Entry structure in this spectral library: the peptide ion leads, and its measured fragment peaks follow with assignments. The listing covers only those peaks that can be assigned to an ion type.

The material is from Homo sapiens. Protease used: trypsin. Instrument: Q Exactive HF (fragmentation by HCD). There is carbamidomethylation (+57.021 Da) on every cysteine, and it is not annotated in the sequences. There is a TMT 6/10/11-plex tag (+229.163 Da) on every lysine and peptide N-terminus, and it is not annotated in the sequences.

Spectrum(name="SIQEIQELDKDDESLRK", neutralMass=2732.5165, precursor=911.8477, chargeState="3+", masses=[230.170, 242.150, 258.108, 289.207, 317.202, 366.750, 371.192, 376.276, 402.291, 412.275, 430.286, 431.271, 488.785, 515.351, 530.350, 558.345, 588.319, 659.392, 687.387, 716.414, 724.927, 732.492, 772.476, 800.471, 838.983, 843.526, 844.508, 861.535, 879.488, 905.842, 906.174, 928.530, 937.001, 959.531, 976.562, 1024.076, 1057.573, 1074.562, 1091.591, 1170.657, 1285.684, 1448.845], heights=[100, 5, 6, 16, 46, 8, 6, 35, 16, 4, 25, 17, 14, 4, 6, 26, 7, 14, 53, 8, 38, 12, 5, 19, 7, 4, 7, 30, 6, 5, 13, 11, 8, 7, 25, 5, 13, 4, 8, 4, 19, 6], ion=["cleaved tag", "IQ internal", "QE internal", "a1", "b1", "y4 2+", "IQE internal", "y1", "a2", "b2-H2O", "b2", "y5 2+", "y6 2+", "y2-NH3", "a3", "b3", "DKD internal", "a4", "b4", "y8-NH3 2+", "y8 2+", "y4", "a5", "b5", "y10 2+", "y5-H2O", "y5-NH3", "y5", "b11 2+", "parent-H2O 3+", "parent-NH3 3+", "b6", "b12 2+", "y6-NH3", "y6", "y13 2+", "b7", "y7-NH3", "y7", "b8", "b9", "y8"])
How sure: high, 99%